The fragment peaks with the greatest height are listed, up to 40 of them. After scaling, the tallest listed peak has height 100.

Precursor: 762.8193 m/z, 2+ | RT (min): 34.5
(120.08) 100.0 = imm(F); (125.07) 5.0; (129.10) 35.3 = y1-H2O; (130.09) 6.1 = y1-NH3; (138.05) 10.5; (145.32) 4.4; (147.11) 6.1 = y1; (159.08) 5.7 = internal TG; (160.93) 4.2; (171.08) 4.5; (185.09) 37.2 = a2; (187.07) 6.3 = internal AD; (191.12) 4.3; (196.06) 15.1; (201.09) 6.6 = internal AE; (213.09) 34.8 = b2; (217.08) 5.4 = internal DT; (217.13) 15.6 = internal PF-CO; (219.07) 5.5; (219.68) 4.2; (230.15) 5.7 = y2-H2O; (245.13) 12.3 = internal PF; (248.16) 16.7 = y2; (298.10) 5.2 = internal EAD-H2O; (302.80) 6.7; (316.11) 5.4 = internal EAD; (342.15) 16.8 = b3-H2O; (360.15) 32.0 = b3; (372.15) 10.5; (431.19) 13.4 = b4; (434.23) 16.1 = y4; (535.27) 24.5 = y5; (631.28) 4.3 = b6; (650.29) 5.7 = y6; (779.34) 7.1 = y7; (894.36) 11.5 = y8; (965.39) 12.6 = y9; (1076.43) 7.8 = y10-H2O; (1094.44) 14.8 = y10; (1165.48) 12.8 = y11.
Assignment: DPFAEADEDTGETK
Confidence: 99%
Could also be: nothing close
Precursor mass error: -1.5 ppm
Matched intensity: 87%
Backbone bonds with an ion: 11 of 13
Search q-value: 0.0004
Neutral mass: 1523.624 Da
Specificity: one end was not made by the enzyme
Stretches of unproven order: D1-P2, G11-E12

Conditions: Recorded for this sample: material: conidial surface peptides (trypsin shaving); medium: potato dextrose agar. The protease used was trypsin. Mass spectrometer used: Q Exactive HF.